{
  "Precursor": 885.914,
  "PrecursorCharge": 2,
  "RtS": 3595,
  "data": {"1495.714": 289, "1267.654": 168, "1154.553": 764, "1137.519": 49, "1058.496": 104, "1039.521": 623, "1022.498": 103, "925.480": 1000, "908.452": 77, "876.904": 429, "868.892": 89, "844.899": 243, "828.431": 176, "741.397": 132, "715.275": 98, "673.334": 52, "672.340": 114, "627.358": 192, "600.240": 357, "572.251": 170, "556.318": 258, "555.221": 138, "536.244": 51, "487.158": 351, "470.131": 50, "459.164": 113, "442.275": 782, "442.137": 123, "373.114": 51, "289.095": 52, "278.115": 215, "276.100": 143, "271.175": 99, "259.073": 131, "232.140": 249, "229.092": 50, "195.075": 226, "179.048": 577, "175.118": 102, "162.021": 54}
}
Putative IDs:
1. QM[Oxidation]NNIDNPSNANPLGR 99%
Mods: oxidation on M2 | Elemental formula: C70H115N25O27S | Monoisotopic mass: 1769.8115 Da | Intensity explained: 71% | Neutral mass: 1769.813 Da
Annotation: y1 175.12 | internal NN 229.09 | y2 232.14 | b2-NH3 259.07 | b2 276.10 | b3-NH3 373.11 | y4 442.28 | b4-NH3 487.16 | y5 556.32 | b5-NH3 600.24 | y6 627.36 | b6-NH3 715.28 | y7 741.40 | y8 828.43 | p-H2O 2+ 876.90 | y9-NH3 908.45 | y9 925.48 | y10-NH3 1022.50 | y10 1039.52 | y11-NH3 1137.52 | y11 1154.55 | y14 1495.71

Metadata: Peptides were produced with trypsin as the protease. Which instrument? Q Exactive.